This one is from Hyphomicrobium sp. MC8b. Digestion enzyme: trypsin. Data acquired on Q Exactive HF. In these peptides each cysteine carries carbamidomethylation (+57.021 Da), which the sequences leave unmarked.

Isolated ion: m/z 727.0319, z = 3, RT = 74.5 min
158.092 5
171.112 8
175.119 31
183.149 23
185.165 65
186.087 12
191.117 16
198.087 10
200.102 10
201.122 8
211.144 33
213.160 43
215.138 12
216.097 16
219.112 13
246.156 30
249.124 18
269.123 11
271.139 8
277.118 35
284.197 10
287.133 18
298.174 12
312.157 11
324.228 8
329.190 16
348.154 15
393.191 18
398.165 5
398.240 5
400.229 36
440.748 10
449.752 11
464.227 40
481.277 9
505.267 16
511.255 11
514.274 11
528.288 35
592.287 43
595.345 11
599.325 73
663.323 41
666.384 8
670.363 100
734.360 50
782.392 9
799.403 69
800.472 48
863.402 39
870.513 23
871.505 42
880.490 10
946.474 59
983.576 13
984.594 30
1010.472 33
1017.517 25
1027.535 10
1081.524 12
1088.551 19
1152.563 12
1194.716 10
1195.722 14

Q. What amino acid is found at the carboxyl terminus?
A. Arginine, written R.

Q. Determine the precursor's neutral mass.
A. 2178.074 Da, i.e. (m/z − 1.00728) × 3.

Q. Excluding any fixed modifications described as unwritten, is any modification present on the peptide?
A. Yes. Modification(s): oxidation on M19.

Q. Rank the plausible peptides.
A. IVANTLANTEAAFEAAQAM[+15.9949]AR
How sure: 99%
Next best: n/a

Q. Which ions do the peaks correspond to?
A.
m/z 158.092: y1-NH3
m/z 175.119: y1
m/z 185.165: a2
m/z 213.160: b2
m/z 246.156: y2
m/z 269.123: int ANT-H2O
m/z 271.139: int AAQ
m/z 284.197: b3
m/z 287.133: int ANT
m/z 329.190: y3-CH4SO
m/z 348.154: int AFE
m/z 393.191: y3
m/z 398.240: b4
m/z 400.229: y4-CH4SO
m/z 464.227: y4
m/z 481.277: b5-H2O
m/z 528.288: y5-CH4SO
m/z 592.287: y5
m/z 595.345: b6-NH3
m/z 599.325: y6-CH4SO
m/z 663.323: y6
m/z 666.384: b7-NH3
m/z 670.363: y7-CH4SO
m/z 734.360: y7
m/z 799.403: y8-CH4SO
m/z 863.402: y8
m/z 880.490: b9-H2O
m/z 946.474: y9-CH4SO
m/z 1010.472: y9
m/z 1017.517: y10-CH4SO
m/z 1027.535: b10
m/z 1088.551: y11-CH4SO